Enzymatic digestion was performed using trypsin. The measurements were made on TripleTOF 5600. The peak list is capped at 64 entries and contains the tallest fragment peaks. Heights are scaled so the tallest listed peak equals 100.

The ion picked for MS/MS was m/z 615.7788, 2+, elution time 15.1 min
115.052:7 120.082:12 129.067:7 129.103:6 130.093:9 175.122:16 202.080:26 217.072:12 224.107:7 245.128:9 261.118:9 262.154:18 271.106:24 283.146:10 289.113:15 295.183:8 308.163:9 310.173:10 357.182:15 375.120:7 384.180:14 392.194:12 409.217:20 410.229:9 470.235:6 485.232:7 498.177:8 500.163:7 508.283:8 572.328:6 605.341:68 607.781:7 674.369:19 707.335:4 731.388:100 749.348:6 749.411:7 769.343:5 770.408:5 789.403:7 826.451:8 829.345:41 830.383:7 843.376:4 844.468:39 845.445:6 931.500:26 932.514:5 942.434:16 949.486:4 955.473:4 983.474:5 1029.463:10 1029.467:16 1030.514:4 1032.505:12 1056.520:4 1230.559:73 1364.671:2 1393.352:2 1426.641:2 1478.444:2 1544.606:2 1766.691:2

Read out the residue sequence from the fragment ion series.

Precursor: m/z 615.7788; charge: 2+; neutral mass: 1229.543 Da.

Here is the y series, read from the C-terminus and starting from water plus a proton (19.018):
y1 175.122: +156.104 = R
y2 262.154: +87.032 = S
y3 409.217: +147.063 = F
y4 508.283: +99.066 = V
y5 605.341: +97.058 = P
y ion 829.345: +224.004 = a stretch that the mass alone does not identify
y ion 942.434: +113.089 = L/I
y ion 1029.467: +87.033 = S
Remainder from the last y ion to MH+: 201.08 = a mass that would fit N + S

b ions: N-terminus first, starting mass one proton (1.007):
b2 202.080: +201.073 = a mass that would fit N + S
b3 289.113: +87.033 = S

So far the sequence reads [gap 201.073]SL[gap 224.004]PVFSR, with masses in place of the unread parts. Leu and Ile weigh the same, so both are written L.

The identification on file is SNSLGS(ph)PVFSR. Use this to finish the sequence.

The gap of 201.073 is SN, calculated 201.075.
The gap of 224.004 is GS(ph), calculated 224.020.
Total: 1229.544 Da calculated, 1229.543 Da from the precursor.

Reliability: 99%
Explained peaks: [(175.122, "y1"), (262.154, "y2"), (409.217, "y3"), (508.283, "y4"), (605.341, "y5"), (829.345, "y7"), (942.434, "y8"), (1029.467, "y9"), (202.080, "b2"), (289.113, "b3"), (245.128, "y2-NH3"), (392.194, "y3-NH3"), (674.369, "y6-H3PO4"), (731.388, "y7-H3PO4"), (844.468, "y8-H3PO4"), (931.500, "y9-H3PO4"), (271.106, "b3-H2O"), (384.180, "b4-H2O"), (261.118, "a3"), (120.082, "F immonium")]